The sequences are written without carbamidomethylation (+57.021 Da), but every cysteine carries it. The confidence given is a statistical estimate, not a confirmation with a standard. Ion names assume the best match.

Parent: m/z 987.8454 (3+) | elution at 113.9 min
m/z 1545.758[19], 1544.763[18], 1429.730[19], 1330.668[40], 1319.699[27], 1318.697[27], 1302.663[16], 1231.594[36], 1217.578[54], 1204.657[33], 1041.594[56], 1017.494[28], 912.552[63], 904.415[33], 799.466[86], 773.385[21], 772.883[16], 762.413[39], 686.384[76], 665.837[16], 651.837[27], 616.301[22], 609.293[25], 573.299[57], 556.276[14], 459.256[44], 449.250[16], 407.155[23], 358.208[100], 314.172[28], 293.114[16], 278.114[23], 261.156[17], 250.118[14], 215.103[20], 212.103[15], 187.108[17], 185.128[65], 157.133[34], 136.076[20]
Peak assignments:
136.076	imm(Y)
157.133	a2+
185.128	b2+
187.108	int VD-CO
212.103	int PN
215.103	int VD
250.118	int NY-CO
261.156	y2+
278.114	int NY
293.114	int YE
314.172	b3+
358.208	y3+
407.155	int NYE
449.250	int PTLH
459.256	y4+
556.276	y5-NH3+
573.299	y5+
609.293	b11++
665.837	b12++
686.384	y6+
762.413	b7+
772.883	b14++
773.385	b14++ iso1
799.466	y7+
912.552	y8+
1041.594	y9+
1204.657	y10+
1217.578	b11+
1302.663	b23++
1318.697	y11+
1319.699	y11+ iso1
1330.668	b12+
1429.730	b13+
1544.763	b14+
1545.758	b14+ iso1
Putative peptide: LAEPTLHPDENIVDVNYEIIINTPNK [99%]
Modified residues: none
Theoretical neutral mass: 2960.5131 Da
Precursor error: +0.4 ppm
Bonds covered: 17 of 25
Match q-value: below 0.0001
Measured neutral mass: 2960.514 Da
Order not shown by the fragments: L1-A2, P4-H7, P8-N11, N25-K26

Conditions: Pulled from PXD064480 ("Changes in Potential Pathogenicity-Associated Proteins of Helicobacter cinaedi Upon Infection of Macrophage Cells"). The sample analysed here came from Helicobacter cinaedi CCUG 18818 = ATCC BAA-847. Conditions of this sample: strain: ATCC BAA-847. The proteins underwent trypsin digestion. The instrument was Q Exactive HF.